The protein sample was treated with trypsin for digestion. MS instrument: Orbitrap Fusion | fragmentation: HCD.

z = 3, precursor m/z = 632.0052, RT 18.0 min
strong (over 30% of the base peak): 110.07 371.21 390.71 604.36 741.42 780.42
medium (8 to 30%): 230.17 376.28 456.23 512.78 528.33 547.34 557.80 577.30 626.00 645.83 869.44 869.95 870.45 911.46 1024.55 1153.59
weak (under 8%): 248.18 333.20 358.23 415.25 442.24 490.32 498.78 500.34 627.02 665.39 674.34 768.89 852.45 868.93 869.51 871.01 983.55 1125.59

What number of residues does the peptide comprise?
The peptide is 13 residues long.

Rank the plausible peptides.
[TMT6plex]-QGIHDMLEHGGNK[TMT6plex]
Chance of being right: 0.99
Also possible: -

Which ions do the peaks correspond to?
376.28 [y1 +K[TMT6plex]], 490.32 [y2 +N], 547.34 [y3 +G], 604.36 [y4 +G], 741.42 [y5 +H], 371.21 [y5^2+], 983.55 [y7 +LE], 557.80 [y8^2+ +M], 768.89 [y12^2+], 358.23 [b1 +[TMT6plex]-Q], 415.25 [b2 +G], 528.33 [b3 +I], 665.39 [b4 +H], 333.20 [b4^2+], 780.42 [b5 +D], 390.71 [b5^2+], 911.46 [b6 +M], 456.23 [b6^2+], 1024.55 [b7 +L], 512.78 [b7^2+], 1153.59 [b8 +E], 577.30 [b8^2+], 645.83 [b9^2+ +H], 674.34 [b10^2+ +G], 852.45 [y6-H2O], 500.34 [a3], 1125.59 [a8], 626.00 [precursor-H2O^3+], 110.07 [immonium H], 230.17 [intact tag]

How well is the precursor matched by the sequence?
We calculate m/z 632.0050, so the error is +0.3 ppm.

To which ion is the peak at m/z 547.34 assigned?
m/z 547.34 represents y3, namely the last 3 residues (GNK), charge 1+.